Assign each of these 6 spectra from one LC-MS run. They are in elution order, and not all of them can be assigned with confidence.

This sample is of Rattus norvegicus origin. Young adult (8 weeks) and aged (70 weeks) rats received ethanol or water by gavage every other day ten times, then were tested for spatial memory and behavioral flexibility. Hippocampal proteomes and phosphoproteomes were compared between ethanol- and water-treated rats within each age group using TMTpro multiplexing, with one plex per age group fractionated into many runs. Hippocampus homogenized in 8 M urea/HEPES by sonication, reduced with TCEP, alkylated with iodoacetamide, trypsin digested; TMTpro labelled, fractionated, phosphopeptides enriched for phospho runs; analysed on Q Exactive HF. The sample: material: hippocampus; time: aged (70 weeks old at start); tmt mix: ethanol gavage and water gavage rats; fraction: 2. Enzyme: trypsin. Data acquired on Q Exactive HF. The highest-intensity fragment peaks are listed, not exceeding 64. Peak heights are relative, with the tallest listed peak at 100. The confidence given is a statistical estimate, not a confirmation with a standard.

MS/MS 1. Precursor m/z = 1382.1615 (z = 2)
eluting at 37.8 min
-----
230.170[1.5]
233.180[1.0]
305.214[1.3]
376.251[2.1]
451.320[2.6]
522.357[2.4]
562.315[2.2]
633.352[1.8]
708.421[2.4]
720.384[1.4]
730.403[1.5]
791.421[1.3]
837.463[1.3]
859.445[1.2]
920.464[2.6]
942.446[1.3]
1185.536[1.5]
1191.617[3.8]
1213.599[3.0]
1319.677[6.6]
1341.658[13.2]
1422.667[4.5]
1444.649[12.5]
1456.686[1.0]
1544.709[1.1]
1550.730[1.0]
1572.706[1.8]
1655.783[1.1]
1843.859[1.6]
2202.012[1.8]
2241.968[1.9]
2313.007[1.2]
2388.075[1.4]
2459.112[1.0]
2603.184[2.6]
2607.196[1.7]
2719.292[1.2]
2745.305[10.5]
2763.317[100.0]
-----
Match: (tmtpro)-AGEASAESTGAADGAPQEEGEAK(tmtpro), carrying a sodium ion in place of a proton (+21.982 Da) at an undetermined site
P(correct): 0.90
Lower-ranked matches: none in contention
Fragment ions:
-----
230.170[1.5] ?
233.180[1.0] ?
305.214[1.3] cleaved tag
376.251[2.1] b1+
451.320[2.6] y1+
522.357[2.4] y2+
562.315[2.2] b3+
633.352[1.8] b4+
708.421[2.4] y4+
720.384[1.4] b5+
730.403[1.5] ?
791.421[1.3] b6+
837.463[1.3] y5+
859.445[1.2] ?
920.464[2.6] b7+
942.446[1.3] ?
1185.536[1.5] y22-H2O++
1191.617[3.8] y8+
1213.599[3.0] ?
1319.677[6.6] y10+
1341.658[13.2] ?
1422.667[4.5] ?
1444.649[12.5] b13+
1456.686[1.0] y11+
1544.709[1.1] a15+
1550.730[1.0] ?
1572.706[1.8] b15+
1655.783[1.1] y14+
1843.859[1.6] y16+
2202.012[1.8] y20+
2241.968[1.9] b21+
2313.007[1.2] b22+
2388.075[1.4] y22+
2459.112[1.0] ?
2603.184[2.6] ?
2607.196[1.7] ?
2719.292[1.2] ?
2745.305[10.5] ?
2763.317[100.0] p+
-----

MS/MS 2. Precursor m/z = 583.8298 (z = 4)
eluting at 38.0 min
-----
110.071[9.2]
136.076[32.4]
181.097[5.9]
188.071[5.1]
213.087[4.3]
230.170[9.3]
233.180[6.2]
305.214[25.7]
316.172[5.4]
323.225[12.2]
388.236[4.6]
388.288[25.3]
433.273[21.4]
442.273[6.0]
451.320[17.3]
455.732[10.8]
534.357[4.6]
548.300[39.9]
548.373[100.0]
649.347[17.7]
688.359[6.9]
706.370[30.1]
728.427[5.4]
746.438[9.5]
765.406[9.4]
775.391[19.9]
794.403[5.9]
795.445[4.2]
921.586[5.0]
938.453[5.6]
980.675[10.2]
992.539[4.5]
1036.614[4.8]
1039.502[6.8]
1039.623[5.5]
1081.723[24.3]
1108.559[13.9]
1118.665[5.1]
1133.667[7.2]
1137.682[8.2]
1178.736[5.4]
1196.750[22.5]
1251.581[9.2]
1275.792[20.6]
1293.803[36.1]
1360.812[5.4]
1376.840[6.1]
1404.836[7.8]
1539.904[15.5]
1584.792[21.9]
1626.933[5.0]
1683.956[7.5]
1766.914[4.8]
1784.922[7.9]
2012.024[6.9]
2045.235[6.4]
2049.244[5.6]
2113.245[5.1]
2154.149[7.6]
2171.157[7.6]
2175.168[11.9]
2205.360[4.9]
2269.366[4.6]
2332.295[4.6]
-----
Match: (tmtpro)-QDTGSYT(-h2o)PDTK(tmtpro)PK(tmtpro)
P(correct): 0.50
Lower-ranked matches: (tmtpro)-QDTGS(-h2o)YTPDTK(tmtpro)PK(tmtpro), 0.30
The fragments leave the site open.
Fragment ions for the first candidate:
-----
110.071[9.2] ?
136.076[32.4] immonium Y
181.097[5.9] internal T(-h2o)P
188.071[5.1] ?
213.087[4.3] internal PD
230.170[9.3] ?
233.180[6.2] ?
305.214[25.7] cleaved tag
316.172[5.4] ?
323.225[12.2] ?
388.236[4.6] ?
388.288[25.3] ?
433.273[21.4] b1+
442.273[6.0] ?
451.320[17.3] y1+
455.732[10.8] ?
534.357[4.6] internal TK(tmtpro)
548.300[39.9] b2+
548.373[100.0] y2+
649.347[17.7] b3+
688.359[6.9] b4-H2O+
706.370[30.1] b4+
728.427[5.4] ?
746.438[9.5] internal PDTK(tmtpro)
765.406[9.4] ?
775.391[19.9] b5-H2O+
794.403[5.9] ?
795.445[4.2] ?
921.586[5.0] ?
938.453[5.6] b6-H2O+
980.675[10.2] y3+
992.539[4.5] ?
1036.614[4.8] ?
1039.502[6.8] b7+
1039.623[5.5] ?
1081.723[24.3] y4+
1108.559[13.9] ?
1118.665[5.1] ?
1133.667[7.2] ?
1137.682[8.2] ?
1178.736[5.4] y5-H2O+
1196.750[22.5] y5+
1251.581[9.2] b9+
1275.792[20.6] y6-H2O+
1293.803[36.1] y6+
1360.812[5.4] ?
1376.840[6.1] y7+
1404.836[7.8] ?
1539.904[15.5] y8+
1584.792[21.9] ?
1626.933[5.0] y9+
1683.956[7.5] y10+
1766.914[4.8] b11-H2O+
1784.922[7.9] b11+
2012.024[6.9] ?
2045.235[6.4] ?
2049.244[5.6] ?
2113.245[5.1] ?
2154.149[7.6] ?
2171.157[7.6] ?
2175.168[11.9] ?
2205.360[4.9] ?
2269.366[4.6] ?
2332.295[4.6] p+
-----

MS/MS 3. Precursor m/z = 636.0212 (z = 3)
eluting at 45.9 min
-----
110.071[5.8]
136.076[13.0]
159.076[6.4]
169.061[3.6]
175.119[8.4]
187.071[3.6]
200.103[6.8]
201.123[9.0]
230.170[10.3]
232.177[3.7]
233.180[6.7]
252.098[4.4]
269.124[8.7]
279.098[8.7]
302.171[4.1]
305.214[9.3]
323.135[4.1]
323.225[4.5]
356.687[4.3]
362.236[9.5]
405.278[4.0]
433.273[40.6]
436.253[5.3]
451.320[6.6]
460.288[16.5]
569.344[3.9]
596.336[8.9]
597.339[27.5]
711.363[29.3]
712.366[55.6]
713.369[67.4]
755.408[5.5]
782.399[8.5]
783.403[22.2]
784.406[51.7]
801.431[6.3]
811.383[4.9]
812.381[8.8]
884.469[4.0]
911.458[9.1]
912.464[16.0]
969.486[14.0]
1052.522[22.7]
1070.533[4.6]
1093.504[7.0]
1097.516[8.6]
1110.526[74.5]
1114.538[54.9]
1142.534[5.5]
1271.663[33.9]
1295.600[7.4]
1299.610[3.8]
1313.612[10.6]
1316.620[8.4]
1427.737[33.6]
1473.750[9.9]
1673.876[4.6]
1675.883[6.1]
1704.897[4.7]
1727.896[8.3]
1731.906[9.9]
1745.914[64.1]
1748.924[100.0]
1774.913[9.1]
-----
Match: no confident match

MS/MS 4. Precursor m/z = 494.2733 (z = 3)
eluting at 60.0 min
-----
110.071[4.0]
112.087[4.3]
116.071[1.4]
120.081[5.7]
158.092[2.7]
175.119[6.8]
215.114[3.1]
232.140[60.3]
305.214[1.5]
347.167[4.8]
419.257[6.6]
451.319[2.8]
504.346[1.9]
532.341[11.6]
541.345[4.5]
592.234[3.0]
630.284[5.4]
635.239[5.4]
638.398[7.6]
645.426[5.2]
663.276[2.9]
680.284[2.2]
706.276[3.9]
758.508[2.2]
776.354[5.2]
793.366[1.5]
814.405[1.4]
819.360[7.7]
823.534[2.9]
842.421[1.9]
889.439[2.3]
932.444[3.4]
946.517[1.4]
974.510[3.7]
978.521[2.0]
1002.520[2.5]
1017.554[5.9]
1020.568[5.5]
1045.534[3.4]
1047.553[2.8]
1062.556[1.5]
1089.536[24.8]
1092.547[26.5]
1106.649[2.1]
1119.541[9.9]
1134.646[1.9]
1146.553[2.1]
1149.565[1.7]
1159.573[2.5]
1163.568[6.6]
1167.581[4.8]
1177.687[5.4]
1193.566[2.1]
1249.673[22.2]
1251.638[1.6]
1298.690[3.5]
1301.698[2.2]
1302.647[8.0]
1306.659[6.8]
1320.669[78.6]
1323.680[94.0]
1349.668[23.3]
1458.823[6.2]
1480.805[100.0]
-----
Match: (tmtpro)-NLILAPGEDGR and a sodium ion in place of a proton (+21.982 Da), position not fixed by the fragments
P(correct): 0.90
Lower-ranked matches: none in contention
Fragment ions:
-----
110.071[4.0] ?
112.087[4.3] immonium R-NH3
116.071[1.4] ?
120.081[5.7] ?
158.092[2.7] y1-NH3+
175.119[6.8] y1+
215.114[3.1] y2-NH3+
232.140[60.3] y2+
305.214[1.5] cleaved tag
347.167[4.8] y3+
419.257[6.6] b1+
451.319[2.8] ?
504.346[1.9] a2+
532.341[11.6] b2+
541.345[4.5] ?
592.234[3.0] ?
630.284[5.4] ?
635.239[5.4] y6-NH3+
638.398[7.6] ?
645.426[5.2] b3+
663.276[2.9] ?
680.284[2.2] ?
706.276[3.9] y7-NH3+
758.508[2.2] b4+
776.354[5.2] ?
793.366[1.5] ?
814.405[1.4] ?
819.360[7.7] y8-NH3+
823.534[2.9] ?
842.421[1.9] ?
889.439[2.3] ?
932.444[3.4] y9-NH3+
946.517[1.4] ?
974.510[3.7] ?
978.521[2.0] ?
1002.520[2.5] ?
1017.554[5.9] ?
1020.568[5.5] ?
1045.534[3.4] y10-NH3+
1047.553[2.8] ?
1062.556[1.5] y10+
1089.536[24.8] ?
1092.547[26.5] ?
1106.649[2.1] a8+
1119.541[9.9] ?
1134.646[1.9] b8+
1146.553[2.1] ?
1149.565[1.7] ?
1159.573[2.5] ?
1163.568[6.6] ?
1167.581[4.8] ?
1177.687[5.4] ?
1193.566[2.1] ?
1249.673[22.2] b9+
1251.638[1.6] ?
1298.690[3.5] ?
1301.698[2.2] ?
1302.647[8.0] ?
1306.659[6.8] ?
1320.669[78.6] ?
1323.680[94.0] ?
1349.668[23.3] ?
1458.823[6.2] ?
1480.805[100.0] p+
-----

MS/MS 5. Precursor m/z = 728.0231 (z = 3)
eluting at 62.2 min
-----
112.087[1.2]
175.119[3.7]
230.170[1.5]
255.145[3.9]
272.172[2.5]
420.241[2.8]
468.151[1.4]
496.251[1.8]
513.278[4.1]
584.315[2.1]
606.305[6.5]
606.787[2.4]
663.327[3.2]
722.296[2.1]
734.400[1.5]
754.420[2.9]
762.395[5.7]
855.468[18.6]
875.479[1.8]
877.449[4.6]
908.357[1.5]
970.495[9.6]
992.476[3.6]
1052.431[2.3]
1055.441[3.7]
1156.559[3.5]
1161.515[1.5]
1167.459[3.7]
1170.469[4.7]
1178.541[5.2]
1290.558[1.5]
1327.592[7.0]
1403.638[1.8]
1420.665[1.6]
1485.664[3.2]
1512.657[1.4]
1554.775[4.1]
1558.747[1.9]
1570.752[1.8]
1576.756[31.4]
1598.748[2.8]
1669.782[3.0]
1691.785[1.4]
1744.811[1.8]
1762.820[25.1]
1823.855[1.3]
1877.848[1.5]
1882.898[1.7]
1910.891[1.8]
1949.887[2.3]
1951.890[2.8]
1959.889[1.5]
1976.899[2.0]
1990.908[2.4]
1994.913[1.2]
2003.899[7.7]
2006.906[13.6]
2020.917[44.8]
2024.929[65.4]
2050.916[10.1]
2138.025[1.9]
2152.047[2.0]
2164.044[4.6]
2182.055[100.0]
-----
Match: (tmtpro)-DADGVLEADDTGIAPGSPR with a sodium ion in place of a proton (+21.982 Da); the site is not settled
P(correct): 0.90
Lower-ranked matches: none in contention
Fragment ions:
-----
112.087[1.2] immonium R-NH3
175.119[3.7] y1+
230.170[1.5] ?
255.145[3.9] y2-NH3+
272.172[2.5] y2+
420.241[2.8] b1+
468.151[1.4] ?
496.251[1.8] y5-NH3+
513.278[4.1] y5+
584.315[2.1] y6+
606.305[6.5] b3+
606.787[2.4] ?
663.327[3.2] b4+
722.296[2.1] ?
734.400[1.5] a5+
754.420[2.9] y8+
762.395[5.7] b5+
855.468[18.6] y9+
875.479[1.8] b6+
877.449[4.6] ?
908.357[1.5] ?
970.495[9.6] y10+
992.476[3.6] ?
1052.431[2.3] ?
1055.441[3.7] ?
1156.559[3.5] ?
1161.515[1.5] y12-NH3+
1167.459[3.7] ?
1170.469[4.7] ?
1178.541[5.2] y12+
1290.558[1.5] y13-NH3+
1327.592[7.0] b10+
1403.638[1.8] y14-NH3+
1420.665[1.6] y14+
1485.664[3.2] b12+
1512.657[1.4] ?
1554.775[4.1] ?
1558.747[1.9] y16-H2O+
1570.752[1.8] a13+
1576.756[31.4] y16+
1598.748[2.8] b13+
1669.782[3.0] b14+
1691.785[1.4] y17+
1744.811[1.8] y18-H2O+
1762.820[25.1] y18+
1823.855[1.3] b16+
1877.848[1.5] ?
1882.898[1.7] a17+
1910.891[1.8] b17+
1949.887[2.3] ?
1951.890[2.8] ?
1959.889[1.5] ?
1976.899[2.0] ?
1990.908[2.4] ?
1994.913[1.2] ?
2003.899[7.7] ?
2006.906[13.6] ?
2020.917[44.8] ?
2024.929[65.4] ?
2050.916[10.1] ?
2138.025[1.9] ?
2152.047[2.0] ?
2164.044[4.6] ?
2182.055[100.0] p+
-----

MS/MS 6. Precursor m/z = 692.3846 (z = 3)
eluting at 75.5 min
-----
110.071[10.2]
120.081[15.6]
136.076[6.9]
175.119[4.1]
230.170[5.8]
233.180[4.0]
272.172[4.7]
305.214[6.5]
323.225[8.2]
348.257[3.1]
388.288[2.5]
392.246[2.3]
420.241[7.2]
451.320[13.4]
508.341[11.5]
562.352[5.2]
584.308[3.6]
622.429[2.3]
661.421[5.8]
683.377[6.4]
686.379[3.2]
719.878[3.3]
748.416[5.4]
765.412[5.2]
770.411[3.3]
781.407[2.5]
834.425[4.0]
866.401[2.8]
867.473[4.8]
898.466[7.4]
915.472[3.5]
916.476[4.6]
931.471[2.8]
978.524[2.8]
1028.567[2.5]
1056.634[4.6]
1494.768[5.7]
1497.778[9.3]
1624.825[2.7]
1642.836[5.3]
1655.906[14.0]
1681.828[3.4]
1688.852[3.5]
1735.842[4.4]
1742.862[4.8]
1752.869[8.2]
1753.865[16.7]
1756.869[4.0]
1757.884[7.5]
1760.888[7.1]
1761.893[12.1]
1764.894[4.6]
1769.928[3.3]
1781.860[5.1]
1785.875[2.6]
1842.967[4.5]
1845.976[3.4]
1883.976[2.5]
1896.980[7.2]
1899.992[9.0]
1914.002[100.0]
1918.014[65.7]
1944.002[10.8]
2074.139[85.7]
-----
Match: (tmtpro)-DAQSQLVLQEWK(tmtpro) with a sodium ion in place of a proton (+21.982 Da) (unlocalised)
P(correct): 0.30
Lower-ranked matches: none in contention
Fragment ions:
-----
110.071[10.2] ?
120.081[15.6] ?
136.076[6.9] ?
175.119[4.1] ?
230.170[5.8] ?
233.180[4.0] ?
272.172[4.7] ?
305.214[6.5] cleaved tag
323.225[8.2] ?
348.257[3.1] ?
388.288[2.5] ?
392.246[2.3] a1+
420.241[7.2] b1+
451.320[13.4] y1+
508.341[11.5] ?
562.352[5.2] ?
584.308[3.6] ?
622.429[2.3] ?
661.421[5.8] ?
683.377[6.4] ?
686.379[3.2] p-H2O+++
719.878[3.3] ?
748.416[5.4] ?
765.412[5.2] ?
770.411[3.3] y3-H2O+
781.407[2.5] ?
834.425[4.0] b5+
866.401[2.8] ?
867.473[4.8] ?
898.466[7.4] y4-H2O+
915.472[3.5] ?
916.476[4.6] y4+
931.471[2.8] ?
978.524[2.8] ?
1028.567[2.5] b7-H2O+
1056.634[4.6] ?
1494.768[5.7] ?
1497.778[9.3] ?
1624.825[2.7] b11+
1642.836[5.3] ?
1655.906[14.0] y11+
1681.828[3.4] ?
1688.852[3.5] ?
1735.842[4.4] ?
1742.862[4.8] ?
1752.869[8.2] ?
1753.865[16.7] ?
1756.869[4.0] ?
1757.884[7.5] ?
1760.888[7.1] ?
1761.893[12.1] ?
1764.894[4.6] ?
1769.928[3.3] ?
1781.860[5.1] ?
1785.875[2.6] ?
1842.967[4.5] ?
1845.976[3.4] ?
1883.976[2.5] ?
1896.980[7.2] ?
1899.992[9.0] ?
1914.002[100.0] ?
1918.014[65.7] ?
1944.002[10.8] ?
2074.139[85.7] ?
-----